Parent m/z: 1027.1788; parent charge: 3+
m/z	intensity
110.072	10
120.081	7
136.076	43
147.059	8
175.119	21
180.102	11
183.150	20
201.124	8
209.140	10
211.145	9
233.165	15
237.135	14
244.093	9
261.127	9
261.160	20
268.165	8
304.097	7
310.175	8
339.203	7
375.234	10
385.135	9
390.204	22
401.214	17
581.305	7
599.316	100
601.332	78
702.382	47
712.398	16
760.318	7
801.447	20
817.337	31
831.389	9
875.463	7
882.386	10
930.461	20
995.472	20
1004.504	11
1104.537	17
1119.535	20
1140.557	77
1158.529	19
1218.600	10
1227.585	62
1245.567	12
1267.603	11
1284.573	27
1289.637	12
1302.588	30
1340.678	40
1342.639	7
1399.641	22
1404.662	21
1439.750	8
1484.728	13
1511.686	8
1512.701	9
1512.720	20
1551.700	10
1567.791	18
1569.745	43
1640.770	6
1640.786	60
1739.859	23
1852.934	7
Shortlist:
1) HVGGHSYGSIYSGPIGAVLSPLLGGYDDYK (confidence 99%)
PTMs: none | Molecular formula: C141H207N35O43 | Intensity explained: 59% | Bond coverage: 16 of 29 | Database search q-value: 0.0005 | Source protein: Lactate utilization protein B (lutB, O07021) | Position in protein: 328-357 | Organism: Bacillus subtilis | Order not fixed by the main ion series: H1-V2, G3-S9, P21-L23, G25-D28, Y29-K30
Fragment annotation: 601.332 (int. PLLGGY) | 1140.557 (y10) | 1227.585 (y11) | 1640.786 (b17) | 136.076 (Y immonium) | 1569.745 (b16) | 1340.678 (y12) | 817.337 (y7) | 1302.588 (b13) | 1284.573 (b13-H2O) | 1739.859 (b18) | 1399.641 (b14) | 995.472 (b10) | 1512.720 (b15) | 183.150 (int. PI-CO) | 1158.529 (b11) | 1567.791 (y15) | 237.135 (b2) | 1484.728 (a15) | 1245.567 (b12) | 209.140 (a2) | 882.386 (b9) | 110.072 (H immonium) | 211.145 (int. PI) | 201.124 (int. SI) | 310.175 (y2) | 268.165 (int. GPI) | 1439.750 (y13) | 1852.934 (b19) | 760.318 (y6) | 339.203 (int. PIGA)

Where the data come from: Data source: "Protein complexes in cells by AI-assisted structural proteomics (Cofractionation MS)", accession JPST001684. The sample was prepared from Bacillus subtilis subsp. subtilis str. 168. Recorded for this sample: strain: 168. Digestion of the proteins employed trypsin. Instrument = Q Exactive.